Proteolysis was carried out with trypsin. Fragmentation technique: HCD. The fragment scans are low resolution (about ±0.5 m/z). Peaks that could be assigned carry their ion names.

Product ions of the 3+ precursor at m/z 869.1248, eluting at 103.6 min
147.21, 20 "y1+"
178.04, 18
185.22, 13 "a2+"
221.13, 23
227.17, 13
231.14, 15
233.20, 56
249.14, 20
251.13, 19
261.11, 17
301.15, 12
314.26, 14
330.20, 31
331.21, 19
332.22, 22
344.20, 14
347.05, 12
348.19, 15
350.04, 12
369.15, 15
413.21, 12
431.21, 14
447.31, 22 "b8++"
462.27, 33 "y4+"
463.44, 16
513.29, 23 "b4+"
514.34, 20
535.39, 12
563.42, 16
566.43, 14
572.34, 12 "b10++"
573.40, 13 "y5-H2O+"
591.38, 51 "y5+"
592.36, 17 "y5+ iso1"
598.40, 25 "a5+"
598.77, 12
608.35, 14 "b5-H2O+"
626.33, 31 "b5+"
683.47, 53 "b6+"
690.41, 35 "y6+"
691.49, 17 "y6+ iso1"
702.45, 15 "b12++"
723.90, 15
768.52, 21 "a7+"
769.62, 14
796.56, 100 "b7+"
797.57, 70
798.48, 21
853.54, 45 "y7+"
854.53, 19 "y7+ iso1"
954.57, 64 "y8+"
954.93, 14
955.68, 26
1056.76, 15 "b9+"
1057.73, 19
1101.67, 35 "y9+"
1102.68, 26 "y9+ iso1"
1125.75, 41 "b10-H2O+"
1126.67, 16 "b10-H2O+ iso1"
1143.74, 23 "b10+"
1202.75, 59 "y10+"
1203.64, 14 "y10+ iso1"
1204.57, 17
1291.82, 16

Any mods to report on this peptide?
No, nothing to report.

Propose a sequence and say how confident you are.
LVYHLGLPYSFLTFTYVEDSIK [99%]